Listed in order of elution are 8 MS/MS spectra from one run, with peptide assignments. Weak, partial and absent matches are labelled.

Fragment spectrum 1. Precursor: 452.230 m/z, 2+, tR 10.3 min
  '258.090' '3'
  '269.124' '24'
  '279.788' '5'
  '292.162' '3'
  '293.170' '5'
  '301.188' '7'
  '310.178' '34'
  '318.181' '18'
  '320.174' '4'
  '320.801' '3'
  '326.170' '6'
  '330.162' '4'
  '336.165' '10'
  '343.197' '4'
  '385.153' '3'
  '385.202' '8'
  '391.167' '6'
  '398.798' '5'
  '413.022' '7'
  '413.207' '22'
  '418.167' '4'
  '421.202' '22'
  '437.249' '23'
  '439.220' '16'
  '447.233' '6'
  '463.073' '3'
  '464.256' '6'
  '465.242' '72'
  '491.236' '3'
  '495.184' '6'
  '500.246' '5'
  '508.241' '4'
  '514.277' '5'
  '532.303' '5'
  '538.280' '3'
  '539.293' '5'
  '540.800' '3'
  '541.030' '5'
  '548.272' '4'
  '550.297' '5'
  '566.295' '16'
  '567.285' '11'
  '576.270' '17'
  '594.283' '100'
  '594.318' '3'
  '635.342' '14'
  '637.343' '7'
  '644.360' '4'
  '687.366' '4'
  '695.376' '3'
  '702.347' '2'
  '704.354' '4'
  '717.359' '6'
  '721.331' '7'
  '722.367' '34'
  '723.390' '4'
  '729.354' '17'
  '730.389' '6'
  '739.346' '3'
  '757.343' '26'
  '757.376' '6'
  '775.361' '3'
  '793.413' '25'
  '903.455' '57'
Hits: no peptide assigned
Observed mass: 902.445 Da

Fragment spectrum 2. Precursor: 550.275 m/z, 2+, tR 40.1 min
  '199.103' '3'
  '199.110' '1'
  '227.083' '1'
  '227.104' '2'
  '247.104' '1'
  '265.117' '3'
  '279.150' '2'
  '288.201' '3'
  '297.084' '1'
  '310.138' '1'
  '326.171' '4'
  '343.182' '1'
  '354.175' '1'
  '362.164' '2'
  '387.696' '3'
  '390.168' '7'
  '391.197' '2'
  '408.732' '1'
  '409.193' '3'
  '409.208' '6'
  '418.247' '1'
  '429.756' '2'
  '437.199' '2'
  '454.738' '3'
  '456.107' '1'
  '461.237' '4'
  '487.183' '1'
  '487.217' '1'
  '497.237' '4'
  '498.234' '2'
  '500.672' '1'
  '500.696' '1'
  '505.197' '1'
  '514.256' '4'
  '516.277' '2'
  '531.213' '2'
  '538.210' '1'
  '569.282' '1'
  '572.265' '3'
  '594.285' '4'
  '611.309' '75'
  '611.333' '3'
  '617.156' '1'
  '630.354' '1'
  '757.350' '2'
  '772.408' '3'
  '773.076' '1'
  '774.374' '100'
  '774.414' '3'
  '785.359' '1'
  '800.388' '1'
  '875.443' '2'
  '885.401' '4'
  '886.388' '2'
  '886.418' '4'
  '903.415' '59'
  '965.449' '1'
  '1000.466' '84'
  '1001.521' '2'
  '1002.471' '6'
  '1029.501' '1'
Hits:
#1 VPEYPD[Dehydrated]ELR | 65%
#2 VPEYPDE[Dehydrated]LR | 25%
These differ only in where the modification sits.
Species: Bos taurus
Observed mass: 1098.535 Da
Annotation (best match):
ion	m/z
y6	774.374
y8	1000.466
y5	611.309
y7	903.415
y5-NH3	594.285
y4	514.256
y4-NH3	497.237
b3	326.171
y7-H2O	885.401
y2	288.201
y6++	387.696
y6-NH3	757.350
internal PD[Dehydrated]EL	437.199
y7-NH3	886.388
internal PEYP	487.217
internal EYPD[Dehydrated]	487.183

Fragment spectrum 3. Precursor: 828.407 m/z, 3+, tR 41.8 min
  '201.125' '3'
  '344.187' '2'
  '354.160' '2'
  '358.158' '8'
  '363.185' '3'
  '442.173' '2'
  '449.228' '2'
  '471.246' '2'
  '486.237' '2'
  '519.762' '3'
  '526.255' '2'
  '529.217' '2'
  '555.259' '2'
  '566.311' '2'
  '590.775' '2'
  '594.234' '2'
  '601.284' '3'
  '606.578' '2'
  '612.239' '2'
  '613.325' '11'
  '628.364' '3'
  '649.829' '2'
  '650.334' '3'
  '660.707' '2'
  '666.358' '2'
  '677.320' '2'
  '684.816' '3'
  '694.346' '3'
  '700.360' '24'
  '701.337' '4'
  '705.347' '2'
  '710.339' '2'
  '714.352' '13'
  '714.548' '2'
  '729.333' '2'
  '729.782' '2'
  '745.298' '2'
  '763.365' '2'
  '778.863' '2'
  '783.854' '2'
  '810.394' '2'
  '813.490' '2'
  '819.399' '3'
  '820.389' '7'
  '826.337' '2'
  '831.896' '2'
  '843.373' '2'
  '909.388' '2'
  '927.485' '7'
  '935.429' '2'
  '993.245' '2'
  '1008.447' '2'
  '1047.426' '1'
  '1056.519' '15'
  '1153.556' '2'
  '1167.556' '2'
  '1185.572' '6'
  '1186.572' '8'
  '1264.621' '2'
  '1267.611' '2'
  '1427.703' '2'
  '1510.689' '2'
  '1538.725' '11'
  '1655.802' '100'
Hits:
#1 AQVNTSVLNEELGQVEYVFTDK | 40%
Observed mass: 2482.199 Da
Annotation:
ion	m/z
b7	700.360
b10	1056.519
y12++	714.352
y13-H2O	1538.725
b11 isotope	1186.572
b9	927.485
b11	1185.572
y3	363.185
b6	601.284
y11++ isotope	650.334
b11-H2O	1167.556
y13++	778.863
y11++	649.829
y12	1427.703
y12-H2O++	705.347

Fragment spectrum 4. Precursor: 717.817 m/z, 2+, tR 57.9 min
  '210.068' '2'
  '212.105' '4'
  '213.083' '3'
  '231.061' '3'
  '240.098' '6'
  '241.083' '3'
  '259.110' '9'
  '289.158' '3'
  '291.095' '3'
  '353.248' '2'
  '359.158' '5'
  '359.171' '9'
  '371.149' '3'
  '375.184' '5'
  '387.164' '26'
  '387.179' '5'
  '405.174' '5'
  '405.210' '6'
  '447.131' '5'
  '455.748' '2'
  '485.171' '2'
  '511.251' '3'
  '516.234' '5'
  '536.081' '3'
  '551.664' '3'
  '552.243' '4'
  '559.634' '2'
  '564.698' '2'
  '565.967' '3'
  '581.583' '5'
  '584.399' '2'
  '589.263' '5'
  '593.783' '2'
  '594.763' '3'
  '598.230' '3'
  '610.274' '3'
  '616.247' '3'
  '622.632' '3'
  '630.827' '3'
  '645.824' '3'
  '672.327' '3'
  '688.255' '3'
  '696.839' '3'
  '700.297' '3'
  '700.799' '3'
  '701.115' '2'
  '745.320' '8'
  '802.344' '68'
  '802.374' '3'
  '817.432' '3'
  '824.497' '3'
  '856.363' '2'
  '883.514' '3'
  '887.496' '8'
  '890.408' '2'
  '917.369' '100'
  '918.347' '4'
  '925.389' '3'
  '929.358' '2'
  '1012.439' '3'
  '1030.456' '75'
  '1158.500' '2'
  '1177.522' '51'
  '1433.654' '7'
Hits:
#1 EQFLDGD[Dehydrated]GWTER | 80%
Observed mass: 1433.619 Da
Annotation:
ion	m/z
y8	917.369
y9	1030.456
y7	802.344
y10	1177.522
b3-H2O	387.164
y6	745.320
b2-H2O	240.098
y3	405.210
y10++	589.263
b3	405.174
y9-H2O	1012.439
b2-NH3	241.083

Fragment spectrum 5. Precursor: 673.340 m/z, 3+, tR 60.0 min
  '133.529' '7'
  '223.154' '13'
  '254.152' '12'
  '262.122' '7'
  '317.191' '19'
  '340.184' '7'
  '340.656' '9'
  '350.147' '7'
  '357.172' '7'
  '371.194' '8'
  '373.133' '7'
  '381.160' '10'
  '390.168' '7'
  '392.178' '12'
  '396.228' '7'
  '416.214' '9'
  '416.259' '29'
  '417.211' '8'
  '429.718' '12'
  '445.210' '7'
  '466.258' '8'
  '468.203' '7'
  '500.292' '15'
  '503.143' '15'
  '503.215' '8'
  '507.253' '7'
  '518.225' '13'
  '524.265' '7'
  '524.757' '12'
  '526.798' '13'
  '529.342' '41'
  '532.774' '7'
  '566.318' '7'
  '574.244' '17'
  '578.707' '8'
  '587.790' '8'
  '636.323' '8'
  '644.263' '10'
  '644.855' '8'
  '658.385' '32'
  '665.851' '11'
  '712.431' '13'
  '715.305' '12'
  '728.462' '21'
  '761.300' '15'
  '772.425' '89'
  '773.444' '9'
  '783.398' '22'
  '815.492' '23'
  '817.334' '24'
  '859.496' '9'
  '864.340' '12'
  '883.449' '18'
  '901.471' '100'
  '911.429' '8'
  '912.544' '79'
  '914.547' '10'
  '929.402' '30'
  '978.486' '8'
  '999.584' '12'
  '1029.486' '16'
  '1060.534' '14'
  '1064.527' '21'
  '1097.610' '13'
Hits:
#1 QLM[Oxidation]EQDVSASPSAQVLGLK selected as M+1 | 60%
#2 Q[Deamidated]LM[Oxidation]EQDVSASPSAQVLGLK | 5%
Either deamidation, or the instrument picked a heavier isotope.
Observed mass: 2016.998 Da (M+1 peak)
Annotation (best match):
ion	m/z
y9	912.544
b8-H2O	929.402
y8	815.492
y7	728.462
y10++	500.292
b6	761.300
y11-H2O++	526.798
b4	518.225
y10	999.584
internal EQD	373.133
internal LM[Oxidation]E	390.168

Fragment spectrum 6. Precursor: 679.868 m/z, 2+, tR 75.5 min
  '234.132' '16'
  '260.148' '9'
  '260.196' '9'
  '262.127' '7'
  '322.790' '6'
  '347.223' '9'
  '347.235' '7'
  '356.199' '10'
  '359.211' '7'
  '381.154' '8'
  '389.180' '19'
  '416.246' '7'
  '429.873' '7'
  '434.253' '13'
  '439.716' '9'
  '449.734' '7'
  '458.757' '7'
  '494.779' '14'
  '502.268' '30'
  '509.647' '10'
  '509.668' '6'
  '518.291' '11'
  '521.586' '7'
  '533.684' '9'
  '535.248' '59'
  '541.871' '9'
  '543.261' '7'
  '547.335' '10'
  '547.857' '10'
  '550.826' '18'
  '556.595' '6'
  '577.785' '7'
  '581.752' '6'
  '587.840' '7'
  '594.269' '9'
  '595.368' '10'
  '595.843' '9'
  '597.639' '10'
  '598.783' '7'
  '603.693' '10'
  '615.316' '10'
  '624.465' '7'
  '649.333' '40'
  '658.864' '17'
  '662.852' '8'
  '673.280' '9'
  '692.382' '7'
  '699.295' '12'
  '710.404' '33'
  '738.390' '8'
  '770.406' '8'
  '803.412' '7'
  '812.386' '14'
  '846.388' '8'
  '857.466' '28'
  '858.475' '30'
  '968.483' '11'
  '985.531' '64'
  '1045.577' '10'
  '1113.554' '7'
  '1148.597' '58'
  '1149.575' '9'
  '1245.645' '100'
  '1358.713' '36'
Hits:
#1 LPYQFYLSSLK | 99%
Cleavages seen: 9 of 10
Species: Bos taurus
Observed mass: 1357.721 Da
Stretches of unproven order: L10-K11
Annotation:
ion	m/z
y10	1245.645
y8	985.531
y9	1148.597
b5	649.333
y6	710.404
y7 isotope	858.475
b4	502.268
y7	857.466
internal PYQ	389.180
b6	812.386
y4	434.253
y5	547.335
b3-H2O	356.199
y2	260.196
y3	347.223
y4-H2O	416.246
y6-H2O	692.382

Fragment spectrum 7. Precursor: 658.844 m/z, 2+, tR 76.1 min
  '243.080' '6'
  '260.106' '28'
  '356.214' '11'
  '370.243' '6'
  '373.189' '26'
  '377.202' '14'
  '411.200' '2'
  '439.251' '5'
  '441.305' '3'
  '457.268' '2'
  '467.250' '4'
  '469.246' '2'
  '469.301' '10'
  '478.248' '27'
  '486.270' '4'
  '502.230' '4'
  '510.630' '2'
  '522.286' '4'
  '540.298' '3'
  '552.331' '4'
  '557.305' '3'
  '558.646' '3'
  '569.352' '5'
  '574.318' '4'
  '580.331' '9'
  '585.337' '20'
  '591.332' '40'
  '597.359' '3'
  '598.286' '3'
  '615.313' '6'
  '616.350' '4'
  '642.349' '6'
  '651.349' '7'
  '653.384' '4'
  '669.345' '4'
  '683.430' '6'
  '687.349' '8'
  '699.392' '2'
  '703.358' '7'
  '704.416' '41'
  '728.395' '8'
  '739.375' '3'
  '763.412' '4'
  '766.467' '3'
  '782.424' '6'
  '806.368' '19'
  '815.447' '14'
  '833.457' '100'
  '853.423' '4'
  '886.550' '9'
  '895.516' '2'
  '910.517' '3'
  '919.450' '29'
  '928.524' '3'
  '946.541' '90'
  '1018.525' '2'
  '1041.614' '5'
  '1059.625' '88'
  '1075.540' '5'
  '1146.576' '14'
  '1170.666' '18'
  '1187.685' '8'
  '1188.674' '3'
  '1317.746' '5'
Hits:
#1 VAAGVLCELAQDK | 90%
Cleavages seen: 7 of 12
Observed mass: 1315.673 Da
Stretches of unproven order: V1-A2, L9-K13
Annotation:
ion	m/z
y8	919.450
y7	806.368
y11	1146.576
y6	703.358
y10	1075.540
y5	574.318
y9	1018.525

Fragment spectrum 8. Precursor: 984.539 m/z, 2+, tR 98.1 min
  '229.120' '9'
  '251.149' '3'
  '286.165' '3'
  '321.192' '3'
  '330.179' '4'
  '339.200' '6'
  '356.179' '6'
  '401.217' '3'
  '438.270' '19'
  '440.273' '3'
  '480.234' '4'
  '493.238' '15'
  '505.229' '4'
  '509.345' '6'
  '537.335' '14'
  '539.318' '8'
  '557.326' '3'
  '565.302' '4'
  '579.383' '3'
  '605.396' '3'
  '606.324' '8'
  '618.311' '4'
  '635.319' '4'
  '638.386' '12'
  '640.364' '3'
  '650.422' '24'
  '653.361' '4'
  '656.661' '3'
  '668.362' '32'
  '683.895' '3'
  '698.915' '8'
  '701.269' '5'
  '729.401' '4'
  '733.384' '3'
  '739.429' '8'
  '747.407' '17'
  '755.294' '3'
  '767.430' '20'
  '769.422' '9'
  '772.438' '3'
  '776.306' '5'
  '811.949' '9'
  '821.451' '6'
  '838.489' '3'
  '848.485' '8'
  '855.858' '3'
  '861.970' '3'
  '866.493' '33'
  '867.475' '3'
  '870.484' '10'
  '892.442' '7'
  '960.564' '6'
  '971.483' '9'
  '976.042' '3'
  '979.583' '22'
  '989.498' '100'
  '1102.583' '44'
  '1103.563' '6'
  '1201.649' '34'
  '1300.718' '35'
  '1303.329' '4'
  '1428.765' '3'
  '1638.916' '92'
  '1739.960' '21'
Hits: unknown
Observed mass: 1967.063 Da

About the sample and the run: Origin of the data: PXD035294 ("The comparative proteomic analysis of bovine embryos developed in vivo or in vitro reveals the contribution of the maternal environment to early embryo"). Sample species: Bos taurus. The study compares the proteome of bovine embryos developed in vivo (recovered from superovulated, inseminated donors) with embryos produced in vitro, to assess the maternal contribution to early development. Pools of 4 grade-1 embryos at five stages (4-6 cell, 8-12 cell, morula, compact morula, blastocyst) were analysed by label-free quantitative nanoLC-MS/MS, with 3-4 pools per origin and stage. Sample conditions: material: pool of 4 embryos; time: 8-12 cell stage. Protease for the digest: trypsin. Mass spectrometer: timsTOF.